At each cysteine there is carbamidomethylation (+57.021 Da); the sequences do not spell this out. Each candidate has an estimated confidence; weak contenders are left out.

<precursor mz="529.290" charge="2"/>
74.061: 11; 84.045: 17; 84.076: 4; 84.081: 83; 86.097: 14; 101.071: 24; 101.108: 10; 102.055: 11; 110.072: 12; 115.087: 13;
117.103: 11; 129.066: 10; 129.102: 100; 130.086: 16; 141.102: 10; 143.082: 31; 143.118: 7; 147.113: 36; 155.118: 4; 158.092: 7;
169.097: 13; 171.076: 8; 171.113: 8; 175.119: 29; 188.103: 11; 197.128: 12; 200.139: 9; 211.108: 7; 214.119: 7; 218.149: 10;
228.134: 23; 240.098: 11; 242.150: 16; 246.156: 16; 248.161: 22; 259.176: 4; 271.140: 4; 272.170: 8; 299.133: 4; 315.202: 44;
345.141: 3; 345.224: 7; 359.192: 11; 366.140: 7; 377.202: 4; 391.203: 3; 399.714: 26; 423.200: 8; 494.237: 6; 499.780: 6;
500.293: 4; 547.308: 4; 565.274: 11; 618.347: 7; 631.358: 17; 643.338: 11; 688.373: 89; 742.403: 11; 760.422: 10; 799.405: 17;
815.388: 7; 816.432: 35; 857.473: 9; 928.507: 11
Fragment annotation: y1 at 175.12, y2 at 246.16, y3 at 345.22, y7 at 631.36, y8 at 688.37, y9 at 816.43, b2 at 143.08, b3 at 242.15, y1-17 at 158.09, y9-17 at 799.41, y9-18^2+ at 399.71, a2 at 115.09, immonium T at 74.06, immonium Q-17 at 84.05, immonium Q at 101.07
Match: AAVQGGGTAVAR
Estimated confidence: very strong, 99%
PTMs: none
Calculated mass: 1056.5676 Da
Explained intensity: 35%
Cleavages seen: 7 of 11
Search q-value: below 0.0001
From protein: Uncharacterized protein (MXAN_1177, Q1DD36)
Protein positions: 237-248
Taxon: Myxococcus xanthus
Order taken from the database: G6-A9

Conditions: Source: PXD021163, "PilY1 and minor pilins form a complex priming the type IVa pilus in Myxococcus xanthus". Origin (species): Myxococcus xanthus DK 1622. The sample: strain: DK1622 derivative. The proteins had been digested by trypsin. Measured on Q Exactive.